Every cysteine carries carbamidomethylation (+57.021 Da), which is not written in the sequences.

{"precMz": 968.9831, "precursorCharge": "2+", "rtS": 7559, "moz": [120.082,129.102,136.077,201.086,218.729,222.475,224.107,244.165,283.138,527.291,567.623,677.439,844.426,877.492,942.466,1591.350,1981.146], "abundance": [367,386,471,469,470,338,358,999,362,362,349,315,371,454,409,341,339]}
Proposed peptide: AESAPANAGGGLPGM(+15.99)LPWPK [60%] or something unlisted [40%]
Precursor neutral mass: 1935.952 Da
Fragment ions:
  244.165 y2
  527.291 y4
  844.426 y7
  201.086 b2
  129.102 y1-H2O
  877.492 y8-CH4SO
  283.138 int(PAN)

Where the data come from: Species in the dataset: Candida albicans and Proteus mirabilis HI4320. Sample conditions: strain: HI4320; medium: KBM cell culture medium; treatment: none (unconditioned medium); time: 5 h. The peptides come from proteins digested with trypsin. The instrument in this experiment was Q Exactive HF.